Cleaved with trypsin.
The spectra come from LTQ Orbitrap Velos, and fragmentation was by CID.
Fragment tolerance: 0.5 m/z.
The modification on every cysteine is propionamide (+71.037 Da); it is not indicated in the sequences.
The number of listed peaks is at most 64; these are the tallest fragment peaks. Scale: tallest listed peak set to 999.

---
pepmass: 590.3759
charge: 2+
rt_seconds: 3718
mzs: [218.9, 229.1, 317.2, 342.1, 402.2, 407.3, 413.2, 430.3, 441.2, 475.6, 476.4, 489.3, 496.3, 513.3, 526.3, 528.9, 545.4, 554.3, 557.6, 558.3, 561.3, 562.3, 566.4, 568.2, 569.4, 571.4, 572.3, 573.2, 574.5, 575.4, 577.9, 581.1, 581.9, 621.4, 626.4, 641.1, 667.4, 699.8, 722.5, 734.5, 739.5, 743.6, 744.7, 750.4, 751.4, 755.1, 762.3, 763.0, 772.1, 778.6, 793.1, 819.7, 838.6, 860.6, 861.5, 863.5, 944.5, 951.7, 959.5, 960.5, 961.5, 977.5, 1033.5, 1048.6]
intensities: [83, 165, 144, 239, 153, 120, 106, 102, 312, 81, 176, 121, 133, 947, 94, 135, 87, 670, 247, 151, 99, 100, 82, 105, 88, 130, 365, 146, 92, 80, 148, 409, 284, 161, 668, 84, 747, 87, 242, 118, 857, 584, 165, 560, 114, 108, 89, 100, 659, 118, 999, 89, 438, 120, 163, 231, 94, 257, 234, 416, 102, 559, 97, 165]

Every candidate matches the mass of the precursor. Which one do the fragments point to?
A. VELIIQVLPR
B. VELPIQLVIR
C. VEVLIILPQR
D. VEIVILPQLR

Answer: D
Matching the b and y ions to the spectrum gives 6 for A, 6 for B, 9 for C and 11 for D.

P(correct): 0.99
Assignments:
ion	m/z
y4	513.3
y5	626.4
y6	739.5
y7	838.6
y8	951.7
y8 2+	476.4
b2	229.1
b3	342.1
b4	441.2
b5	554.3
b6	667.4
y4-NH3	496.3
a4	413.2
a5	526.3
parent-H2O 2+	581.1